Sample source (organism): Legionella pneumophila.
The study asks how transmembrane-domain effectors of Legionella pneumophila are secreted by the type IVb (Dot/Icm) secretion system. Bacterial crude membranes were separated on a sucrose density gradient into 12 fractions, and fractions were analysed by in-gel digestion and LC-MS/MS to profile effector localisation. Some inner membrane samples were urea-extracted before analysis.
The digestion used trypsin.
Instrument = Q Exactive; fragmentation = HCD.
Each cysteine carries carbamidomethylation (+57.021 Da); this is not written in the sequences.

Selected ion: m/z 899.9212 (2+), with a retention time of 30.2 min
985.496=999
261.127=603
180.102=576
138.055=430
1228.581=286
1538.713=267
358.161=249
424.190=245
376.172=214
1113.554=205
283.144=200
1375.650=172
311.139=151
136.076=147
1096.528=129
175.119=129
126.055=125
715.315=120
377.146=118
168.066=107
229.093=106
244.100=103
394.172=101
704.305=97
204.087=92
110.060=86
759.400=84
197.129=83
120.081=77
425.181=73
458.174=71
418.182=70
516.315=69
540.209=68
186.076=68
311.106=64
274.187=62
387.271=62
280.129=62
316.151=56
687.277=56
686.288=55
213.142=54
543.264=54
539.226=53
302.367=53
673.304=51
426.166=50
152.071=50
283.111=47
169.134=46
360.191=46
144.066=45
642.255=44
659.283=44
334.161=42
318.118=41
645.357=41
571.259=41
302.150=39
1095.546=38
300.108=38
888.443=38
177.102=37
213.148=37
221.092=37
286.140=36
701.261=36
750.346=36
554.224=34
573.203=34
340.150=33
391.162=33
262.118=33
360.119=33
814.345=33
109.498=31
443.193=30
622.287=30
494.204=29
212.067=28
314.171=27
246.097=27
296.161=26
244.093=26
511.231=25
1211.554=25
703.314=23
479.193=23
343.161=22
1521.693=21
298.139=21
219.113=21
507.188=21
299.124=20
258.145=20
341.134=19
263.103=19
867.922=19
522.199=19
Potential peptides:
1) IM[+15.9949]YFDQPENEEIVR	0.99
PTMs: oxidation on M2; Formula: C79H119N19O27S; Calculated mass: 1797.8244 Da; Precursor mass error: +1.9 ppm; Explained intensity: 53%; From protein: NADH-quinone oxidoreductase subunit N (nuoN, A0AAN5T016); Protein positions: 441-454; Observed mass: 1797.828 Da
Annotation:
985.496,y8
261.127,b2
1228.581,y10
1538.713,y12
424.190,b3
1113.554,y9
283.144,int YF-CO
1375.650,y11
311.139,int YF
136.076,imm. Y
1096.528,y9-NH3
175.119,y1
759.400,y6
197.129,b2-CH4SO
120.081,imm. F
458.174,int M[+15.9949]YF
516.315,y4
311.106,int M[+15.9949]Y
274.187,y2
387.271,y3
686.288,b5
543.264,a4
426.166,int YFD
283.111,int M[+15.9949]Y-CO
360.191,b3-CH4SO
645.357,y5
571.259,b4
1095.546,y9-H2O
888.443,y7
750.346,b6-CH4SO
554.224,int YFDQ
573.203,int M[+15.9949]YFD
391.162,int FDQ
814.345,b6
622.287,b5-CH4SO
244.093,int DQ
1211.554,y10-NH3
1521.693,y12-NH3
263.103,int FD
867.922,p-CH4SO^2+